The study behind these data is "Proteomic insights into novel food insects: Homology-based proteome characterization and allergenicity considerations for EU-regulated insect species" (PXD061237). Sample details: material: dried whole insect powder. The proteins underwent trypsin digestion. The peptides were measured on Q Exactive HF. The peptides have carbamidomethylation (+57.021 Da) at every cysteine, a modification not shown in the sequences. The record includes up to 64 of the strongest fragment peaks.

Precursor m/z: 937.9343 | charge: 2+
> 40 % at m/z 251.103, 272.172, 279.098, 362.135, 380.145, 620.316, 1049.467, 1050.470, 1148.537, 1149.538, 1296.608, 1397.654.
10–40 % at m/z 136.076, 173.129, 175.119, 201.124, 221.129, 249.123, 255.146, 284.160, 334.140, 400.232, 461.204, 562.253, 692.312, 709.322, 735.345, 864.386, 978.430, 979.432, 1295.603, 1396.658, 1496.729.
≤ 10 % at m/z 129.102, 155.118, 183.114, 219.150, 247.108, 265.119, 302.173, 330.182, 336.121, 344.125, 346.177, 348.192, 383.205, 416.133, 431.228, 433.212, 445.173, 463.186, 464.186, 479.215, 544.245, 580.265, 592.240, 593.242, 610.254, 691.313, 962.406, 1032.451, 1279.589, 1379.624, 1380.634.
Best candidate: DYTVTFVANEN[+0.9840]GYQPR
Conf.: secure, 99%
Mods: deamidation on N11
Formula: C83H119N21O29
Calculated monoisotopic mass: 1873.8483 Da
Precursor error: +3.1 ppm
Backbone bonds with an ion: 13 of 15
Residues the ladder does not order: D1-Y2, G12-Y13
Explained peaks: 136.076: immonium Y, 173.129: internal TV-CO, 175.119: y1, 183.114: internal TV-H2O, 201.124: internal TV, 221.129: internal TF-CO, 247.108: internal YT-H2O, 249.123: internal TF, 251.103: a2, 255.146: y2-NH3, 265.119: internal YT, 272.172: y2, 279.098: b2, 284.160: internal TVT-H2O, 302.173: internal TVT, 330.182: internal VTF-H2O, 336.121: internal N[+0.9840]GY, 348.192: internal VTF, 362.135: b3-H2O, 380.145: b3, 383.205: y3-NH3, 400.232: y3, 461.204: b4-H2O, 479.215: b4, 562.253: b5-H2O, 580.265: b5, 620.316: y5, 709.322: b6-H2O, 735.345: y6, 864.386: y7, 978.430: y8, 1049.467: y9, 1050.470: y9 isotope, 1148.537: y10, 1295.603: y11, 1379.624: y12-NH3, 1380.634: y12-NH3 isotope, 1396.658: y12